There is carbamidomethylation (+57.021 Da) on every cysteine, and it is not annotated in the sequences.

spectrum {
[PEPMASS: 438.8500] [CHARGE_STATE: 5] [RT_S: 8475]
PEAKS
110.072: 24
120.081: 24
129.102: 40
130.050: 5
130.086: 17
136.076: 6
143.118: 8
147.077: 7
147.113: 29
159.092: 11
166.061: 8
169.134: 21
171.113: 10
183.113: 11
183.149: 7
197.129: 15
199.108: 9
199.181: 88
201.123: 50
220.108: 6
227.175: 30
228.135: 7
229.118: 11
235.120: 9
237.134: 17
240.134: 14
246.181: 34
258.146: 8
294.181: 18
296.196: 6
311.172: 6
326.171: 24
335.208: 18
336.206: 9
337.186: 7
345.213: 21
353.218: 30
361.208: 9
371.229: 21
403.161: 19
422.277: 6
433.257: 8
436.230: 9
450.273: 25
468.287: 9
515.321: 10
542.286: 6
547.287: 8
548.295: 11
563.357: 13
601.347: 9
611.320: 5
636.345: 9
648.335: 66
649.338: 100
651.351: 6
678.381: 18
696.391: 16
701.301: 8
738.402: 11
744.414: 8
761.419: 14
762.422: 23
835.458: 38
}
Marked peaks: y1 = 147.113, y2 = 294.181, y5 = 601.347, y5 3+ = 201.123, y6 = 738.402, y7 = 835.458, b2 = 258.146, b3 = 371.229, b4 = 468.287, b6 = 696.391, b12 2+ = 678.381, y1-H2O = 129.102, y1-NH3 = 130.086, b2-H2O = 240.134, b3-H2O = 353.218, b4-H2O = 450.273, b5-H2O = 563.357, internal PVV = 296.196, internal NPV = 311.172, internal PLD = 326.171, internal VVH = 336.206, internal PVVH = 433.257, internal PHGHI = 542.286, imm(H) = 110.072, imm(F) = 120.081
ID: EKLPLDINPVVHPHGHIFK
P(correct): 99%
Mods: none
Molecular formula: C103H160N28O25
Calculated monoisotopic mass: 2189.2109 Da
Intensity explained: 41%
Cleavages seen: 9 of 18
From protein: Tubulin--tyrosine ligase-like protein 12 (TTLL12, Q14166)
Residues: 288-306
Protein's organism: Homo sapiens
Measured neutral mass: 2189.214 Da
Order taken from the database: E1-K2, L5-D6, I7-H12, G15-I17

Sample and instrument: Species of origin: Homo sapiens. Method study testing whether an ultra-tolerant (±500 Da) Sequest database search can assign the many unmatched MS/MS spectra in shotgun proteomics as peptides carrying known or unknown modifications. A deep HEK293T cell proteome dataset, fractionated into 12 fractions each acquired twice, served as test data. Sample details: strain: HEK293T; material: cells; method: Q Exactive, data-dependent MS/MS. Digestion was done with trypsin. Fragmentation by HCD.